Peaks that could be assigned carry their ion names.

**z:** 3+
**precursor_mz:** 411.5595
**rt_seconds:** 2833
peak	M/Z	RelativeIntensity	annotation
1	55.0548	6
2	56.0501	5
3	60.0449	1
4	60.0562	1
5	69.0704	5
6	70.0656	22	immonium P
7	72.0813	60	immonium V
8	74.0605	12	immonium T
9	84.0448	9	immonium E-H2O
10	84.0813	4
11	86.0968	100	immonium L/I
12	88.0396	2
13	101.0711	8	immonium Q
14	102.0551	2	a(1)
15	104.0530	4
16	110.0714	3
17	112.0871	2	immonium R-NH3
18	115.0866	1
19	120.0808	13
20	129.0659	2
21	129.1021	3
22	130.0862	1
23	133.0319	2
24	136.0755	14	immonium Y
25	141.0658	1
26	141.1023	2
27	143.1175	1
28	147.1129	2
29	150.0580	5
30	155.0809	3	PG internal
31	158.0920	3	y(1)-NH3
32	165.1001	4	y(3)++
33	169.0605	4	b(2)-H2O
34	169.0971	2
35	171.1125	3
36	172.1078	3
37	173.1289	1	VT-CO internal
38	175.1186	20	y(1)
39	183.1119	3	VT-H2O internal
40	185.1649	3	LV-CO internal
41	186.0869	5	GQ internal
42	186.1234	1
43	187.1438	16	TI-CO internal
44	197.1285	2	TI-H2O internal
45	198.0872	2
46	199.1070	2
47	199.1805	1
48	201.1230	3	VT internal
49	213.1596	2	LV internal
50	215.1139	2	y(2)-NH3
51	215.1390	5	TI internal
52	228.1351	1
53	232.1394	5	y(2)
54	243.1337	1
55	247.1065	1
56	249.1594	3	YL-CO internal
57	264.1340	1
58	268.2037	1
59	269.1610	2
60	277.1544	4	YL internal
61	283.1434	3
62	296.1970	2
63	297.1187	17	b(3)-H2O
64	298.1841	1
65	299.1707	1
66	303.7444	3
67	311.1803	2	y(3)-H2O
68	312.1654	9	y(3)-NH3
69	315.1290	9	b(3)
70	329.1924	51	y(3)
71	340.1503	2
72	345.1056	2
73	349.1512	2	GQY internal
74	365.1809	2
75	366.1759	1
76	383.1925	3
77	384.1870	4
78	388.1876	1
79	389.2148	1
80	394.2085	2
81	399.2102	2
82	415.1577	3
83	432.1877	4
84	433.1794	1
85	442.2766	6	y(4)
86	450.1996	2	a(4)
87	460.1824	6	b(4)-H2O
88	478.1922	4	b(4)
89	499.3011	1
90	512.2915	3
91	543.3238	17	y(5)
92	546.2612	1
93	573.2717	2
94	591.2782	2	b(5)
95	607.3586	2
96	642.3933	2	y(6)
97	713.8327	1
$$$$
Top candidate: EGQYLVTIPGR
Chance of being right: 99%
Chemical formula: C55H89N15O17 | Precursor mass error: +0.5 ppm | Share of listed intensity explained: 77% | Cleavages seen: 8 of 10 | From protein: Phenylalanine--tRNA ligase beta subunit (pheT, A0A3F3H4E8) | Species: Fructobacillus tropaeoli

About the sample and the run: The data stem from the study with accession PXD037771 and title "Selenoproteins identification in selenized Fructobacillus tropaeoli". The analysed material came from Fructobacillus tropaeoli. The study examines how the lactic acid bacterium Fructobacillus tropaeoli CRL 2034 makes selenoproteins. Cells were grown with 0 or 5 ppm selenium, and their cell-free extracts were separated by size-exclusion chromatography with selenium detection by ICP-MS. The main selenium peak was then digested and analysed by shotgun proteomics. The sample: strain: CRL 2034; material: cell-free extract; medium: MRSf; time: 24 h growth; extract: size-exclusion chromatography selenium peak fraction, trypsin digest. Proteins were subjected to digestion with trypsin. Fragmentation by HCD; spectra measured on Q Exactive HF.